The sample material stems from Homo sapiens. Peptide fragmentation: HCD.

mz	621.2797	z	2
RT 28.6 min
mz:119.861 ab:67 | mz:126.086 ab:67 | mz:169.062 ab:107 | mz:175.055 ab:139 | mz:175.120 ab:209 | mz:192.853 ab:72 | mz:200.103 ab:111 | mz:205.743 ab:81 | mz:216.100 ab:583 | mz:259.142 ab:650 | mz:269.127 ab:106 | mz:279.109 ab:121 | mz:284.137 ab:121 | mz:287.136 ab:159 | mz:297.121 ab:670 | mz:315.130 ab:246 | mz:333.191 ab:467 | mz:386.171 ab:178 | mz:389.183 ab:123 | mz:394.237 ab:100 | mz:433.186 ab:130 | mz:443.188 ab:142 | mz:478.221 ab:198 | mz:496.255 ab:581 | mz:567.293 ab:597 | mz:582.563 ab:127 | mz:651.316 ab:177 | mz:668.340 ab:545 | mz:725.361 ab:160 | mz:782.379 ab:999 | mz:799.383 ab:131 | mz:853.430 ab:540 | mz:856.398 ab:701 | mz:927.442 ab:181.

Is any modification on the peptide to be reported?
Yes. To report: acetylation on the N-terminus.

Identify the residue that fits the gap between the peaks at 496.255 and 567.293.
Subtraction gives 71.038, which matches the residue mass of alanine (A) (71.037).

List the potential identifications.
(ac)-SQQGMTAYGTR (confidence 90%)

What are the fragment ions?
856.398 is y_8 | 259.142 is y_2-NH3 | 567.293 is y_5 | 496.255 is y_4 | 668.340 is y_6 | 333.191 is y_3 | 175.120 is y_1 | 386.171 is b_3 | 651.316 is y_6-NH3 | 443.188 is b_4 | 799.383 is y_7

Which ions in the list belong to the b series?
b3 and b4.

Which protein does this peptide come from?
Calponin-1 (CNN1, P51911), residues 175 to 185.